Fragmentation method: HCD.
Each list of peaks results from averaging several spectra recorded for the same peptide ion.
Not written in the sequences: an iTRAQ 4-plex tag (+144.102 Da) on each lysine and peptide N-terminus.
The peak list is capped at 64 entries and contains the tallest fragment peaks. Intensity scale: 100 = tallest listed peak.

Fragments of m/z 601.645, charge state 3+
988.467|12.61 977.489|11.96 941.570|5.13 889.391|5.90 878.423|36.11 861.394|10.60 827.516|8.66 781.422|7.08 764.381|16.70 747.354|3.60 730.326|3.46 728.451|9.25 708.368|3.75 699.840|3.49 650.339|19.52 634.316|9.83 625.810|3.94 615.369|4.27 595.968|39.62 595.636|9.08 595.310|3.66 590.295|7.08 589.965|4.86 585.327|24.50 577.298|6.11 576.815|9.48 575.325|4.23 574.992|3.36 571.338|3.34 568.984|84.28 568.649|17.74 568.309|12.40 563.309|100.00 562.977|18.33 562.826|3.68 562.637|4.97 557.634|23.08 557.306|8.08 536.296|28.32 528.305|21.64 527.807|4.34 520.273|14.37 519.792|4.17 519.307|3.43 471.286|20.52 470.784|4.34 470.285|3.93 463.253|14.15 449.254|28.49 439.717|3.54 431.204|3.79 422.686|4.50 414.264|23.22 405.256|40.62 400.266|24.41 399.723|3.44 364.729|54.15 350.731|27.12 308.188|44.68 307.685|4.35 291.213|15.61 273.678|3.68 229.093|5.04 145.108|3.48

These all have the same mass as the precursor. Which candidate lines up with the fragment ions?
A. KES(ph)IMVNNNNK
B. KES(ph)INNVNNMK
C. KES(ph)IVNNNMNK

C.

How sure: 0.99
Assignments: 291.213 is y1 +K, 405.256 is y2 +N, 536.296 is y3 +M, 650.339 is y4 +N, 764.381 is y5 +N, 878.423 is y6 +N, 439.717 is y6 2+, 977.489 is y7 +V, 273.678 is b2 2+ +KE, 463.253 is b5 2+ +S(ph)IV, 520.273 is b6 2+ +N, 577.298 is b7 2+ +N, 634.316 is b8 2+ +N, 699.840 is b9 2+ +M, 747.354 is y5-NH3, 861.394 is y6-NH3, 431.204 is y6-NH3 2+, 615.369 is b3-H3PO4, 308.188 is b3-H3PO4 2+, 728.451 is b4-H3PO4, 364.729 is b4-H3PO4 2+, 827.516 is b5-H3PO4, 414.264 is b5-H3PO4 2+, 941.570 is b6-H3PO4, 471.286 is b6-H3PO4 2+, 528.305 is b7-H3PO4 2+, 585.327 is b8-H3PO4 2+, 568.984 is precursor-H3PO4 3+, 595.636 is precursor-H2O 3+, 595.968 is precursor-NH3 3+, 229.093 is internal NN, 145.108 is whole tag